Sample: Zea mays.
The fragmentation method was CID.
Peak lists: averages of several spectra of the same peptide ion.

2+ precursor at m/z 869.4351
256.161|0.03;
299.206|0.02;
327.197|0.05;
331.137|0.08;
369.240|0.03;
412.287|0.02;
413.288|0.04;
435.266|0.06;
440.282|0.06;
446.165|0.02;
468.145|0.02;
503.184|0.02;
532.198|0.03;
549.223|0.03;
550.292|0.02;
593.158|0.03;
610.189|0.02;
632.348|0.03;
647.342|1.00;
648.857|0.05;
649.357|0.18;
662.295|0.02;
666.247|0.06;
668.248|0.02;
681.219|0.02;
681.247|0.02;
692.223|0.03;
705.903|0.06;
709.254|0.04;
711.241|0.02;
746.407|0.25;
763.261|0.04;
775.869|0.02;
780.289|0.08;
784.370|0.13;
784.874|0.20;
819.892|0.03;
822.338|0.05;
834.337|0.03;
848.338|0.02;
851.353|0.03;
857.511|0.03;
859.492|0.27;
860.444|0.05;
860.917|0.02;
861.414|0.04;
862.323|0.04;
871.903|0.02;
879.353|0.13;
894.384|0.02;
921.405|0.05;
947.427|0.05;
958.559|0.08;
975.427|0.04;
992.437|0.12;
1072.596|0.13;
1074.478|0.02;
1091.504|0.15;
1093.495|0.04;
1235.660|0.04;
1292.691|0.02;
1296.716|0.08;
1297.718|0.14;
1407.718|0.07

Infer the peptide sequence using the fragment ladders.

The precursor appears at m/z 869.4351 with charge 2+; its neutral mass is 1736.856 Da.

Reading the y ions from the C-terminus, with water plus a proton (19.018) as the start:
y 435.266: +416.248 = an open gap
y 550.292: +115.026 = D
y 647.342: +97.050 = P
y 746.407: +99.065 = V
y 859.492: +113.085 = L/I
y 958.559: +99.067 = V
y 1072.596: +114.037 = N
y 1235.660: +163.064 = Y
y 1292.691: +57.031 = G
y 1407.718: +115.027 = maybe D
Between the last y ion and the whole peptide (MH+): 330.14 = an open gap

b series read N-terminus first; origin at a proton (1.007):
b 331.137: +330.130 = an open gap
b 446.165: +115.028 = maybe D
b 503.184: +57.019 = G
b 666.247: +163.063 = Y
b 780.289: +114.042 = N
b 879.353: +99.064 = V
b 992.437: +113.084 = L/I
b 1091.504: +99.067 = V

From these steps alone: <330.130><115.028>GYNVLVPD<416.248>. Read L as L or I.

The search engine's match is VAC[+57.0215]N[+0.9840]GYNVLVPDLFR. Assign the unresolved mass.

330.130 Da is VAC[+57.0215], whose residues add up to 330.136.
115.028 Da is N[+0.9840], whose residues add up to 115.027.
416.248 Da is LFR, whose residues add up to 416.254.
Calculated mass 1736.856 Da; observed 1736.856 Da.

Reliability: confident, 99%
Identified fragments: 327.197 int. NVL | 331.137 b3 | 435.266 y3 | 446.165 b4 | 503.184 b5 | 550.292 y4 | 647.342 y5 | 666.247 b6 | 746.407 y6 | 763.261 b7-NH3 | 780.289 b7 | 784.370 y13²⁺ | 784.874 y13²⁺ iso1 | 819.892 y14²⁺ | 851.353 a8 | 859.492 y7 | 860.917 precursor-NH3²⁺ | 861.414 precursor-NH3²⁺ iso1 | 862.323 b8-NH3 | 879.353 b8 | 958.559 y8 | 992.437 b9 | 1072.596 y9 | 1074.478 b10-NH3 | 1091.504 b10 | 1235.660 y10 | 1292.691 y11 | 1407.718 y12